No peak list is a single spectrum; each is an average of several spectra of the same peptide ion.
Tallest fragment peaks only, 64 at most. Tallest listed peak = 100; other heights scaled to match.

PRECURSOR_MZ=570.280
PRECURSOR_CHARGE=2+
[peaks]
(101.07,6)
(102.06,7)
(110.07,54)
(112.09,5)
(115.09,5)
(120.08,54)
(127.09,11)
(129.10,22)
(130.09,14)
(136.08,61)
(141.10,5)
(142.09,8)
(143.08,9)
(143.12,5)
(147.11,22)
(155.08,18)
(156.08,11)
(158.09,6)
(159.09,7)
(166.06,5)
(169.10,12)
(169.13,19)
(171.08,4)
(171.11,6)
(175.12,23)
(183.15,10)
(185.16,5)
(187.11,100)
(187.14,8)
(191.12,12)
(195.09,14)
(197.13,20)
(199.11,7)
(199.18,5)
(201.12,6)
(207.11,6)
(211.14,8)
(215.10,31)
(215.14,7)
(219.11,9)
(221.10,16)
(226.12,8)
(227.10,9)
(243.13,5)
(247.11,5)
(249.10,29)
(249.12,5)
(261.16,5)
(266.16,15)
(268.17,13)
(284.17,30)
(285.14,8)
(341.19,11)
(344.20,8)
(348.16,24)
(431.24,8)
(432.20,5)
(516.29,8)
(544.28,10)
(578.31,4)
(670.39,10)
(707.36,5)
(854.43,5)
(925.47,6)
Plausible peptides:
1) DVAFEFFHK: 99%
Chemical formula: C56H74N12O14
Backbone bonds with an ion: 7 of 8
Protein: Xylose isomerase (xylA, P00944)
Organism: Escherichia coli
Stretches of unproven order: D1-V2
Peak labels:
y1 147.11
y2 284.17
y3 431.24
y4 578.31
y5 707.36
y6 854.43
y7 925.47
b2 215.10
y1-H2O 129.10
y1-NH3 130.09
y2-H2O 266.16
a2 187.11
int. AFE 348.16
int. FFH 432.20
imm(E) 102.06
imm(H) 110.07
imm(F) 120.08

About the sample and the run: In terms of species, the sample is from Escherichia coli. The fragments were produced by HCD.